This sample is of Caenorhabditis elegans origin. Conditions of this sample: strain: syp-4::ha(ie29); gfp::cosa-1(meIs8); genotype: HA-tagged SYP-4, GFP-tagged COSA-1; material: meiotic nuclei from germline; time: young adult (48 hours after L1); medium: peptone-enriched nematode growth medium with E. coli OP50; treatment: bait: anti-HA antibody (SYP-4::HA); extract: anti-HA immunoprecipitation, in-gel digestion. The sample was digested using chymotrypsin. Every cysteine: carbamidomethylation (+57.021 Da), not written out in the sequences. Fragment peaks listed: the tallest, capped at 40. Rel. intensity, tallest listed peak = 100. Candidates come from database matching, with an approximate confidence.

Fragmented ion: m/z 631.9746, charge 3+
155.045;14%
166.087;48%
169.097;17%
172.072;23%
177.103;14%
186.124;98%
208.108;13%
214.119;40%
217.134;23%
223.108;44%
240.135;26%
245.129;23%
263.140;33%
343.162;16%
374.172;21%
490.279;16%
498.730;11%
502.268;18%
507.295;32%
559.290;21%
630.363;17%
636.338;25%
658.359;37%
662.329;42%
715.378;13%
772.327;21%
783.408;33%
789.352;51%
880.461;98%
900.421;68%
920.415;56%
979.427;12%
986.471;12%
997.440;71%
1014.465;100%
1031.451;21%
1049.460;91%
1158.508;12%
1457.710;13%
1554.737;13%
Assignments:
- b(2)-NH3, 155.045
- y(1), 166.087
- b(2), 172.072
- internal-GK, 186.124
- internal-GVG, 214.119
- internal-PF-CO, 217.134
- y(2), 223.108
- internal-PF, 245.129
- internal-PFE, 374.172
- b(9)-H2O 2+, 498.730
- internal-PFEK, 502.268
- y(5), 507.295
- internal-PFEKG, 559.290
- y(6), 636.338
- internal-PFEKGV, 658.359
- b(7), 772.327
- y(7), 783.408
- y(8), 880.461
- b(8), 900.421
- a(9), 986.471
- b(9)-NH3, 997.440
- b(9), 1014.465
- b(14)-H2O, 1554.737
Likeliest peptide: GNEEREGKNPFEKGVGF
Assignment confidence: 0.99
Chemical formula: C82H124N24O28
Calculated monoisotopic mass: 1892.9017 Da
Share of listed intensity explained: 66%
Bonds covered: 9 of 16
Protein's organism: Caenorhabditis elegans
Neutral mass: 1892.902 Da